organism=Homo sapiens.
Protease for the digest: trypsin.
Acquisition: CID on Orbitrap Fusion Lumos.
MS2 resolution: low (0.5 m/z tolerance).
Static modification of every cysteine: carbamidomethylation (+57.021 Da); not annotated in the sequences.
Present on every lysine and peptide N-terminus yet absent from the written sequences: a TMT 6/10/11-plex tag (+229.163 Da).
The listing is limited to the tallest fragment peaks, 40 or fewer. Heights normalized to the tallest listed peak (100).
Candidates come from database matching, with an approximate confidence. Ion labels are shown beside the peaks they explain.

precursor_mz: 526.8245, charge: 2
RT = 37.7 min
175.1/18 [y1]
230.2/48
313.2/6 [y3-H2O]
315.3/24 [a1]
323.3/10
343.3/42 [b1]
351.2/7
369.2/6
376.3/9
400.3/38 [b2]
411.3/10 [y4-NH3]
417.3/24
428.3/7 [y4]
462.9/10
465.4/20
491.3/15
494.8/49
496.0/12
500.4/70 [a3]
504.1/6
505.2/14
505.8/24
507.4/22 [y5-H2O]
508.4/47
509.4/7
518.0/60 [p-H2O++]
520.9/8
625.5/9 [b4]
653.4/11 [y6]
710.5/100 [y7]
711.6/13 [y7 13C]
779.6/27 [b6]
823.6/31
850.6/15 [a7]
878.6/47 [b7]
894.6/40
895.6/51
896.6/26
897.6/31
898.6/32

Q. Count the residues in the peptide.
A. 8 residues long.

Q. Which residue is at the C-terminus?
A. Residue: arginine (R).

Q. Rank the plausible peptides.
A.
1) LGQPPGVR | probable

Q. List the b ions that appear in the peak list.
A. b1, b2, b4, b6 and b7.

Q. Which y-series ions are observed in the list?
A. y1, y4, y6 and y7.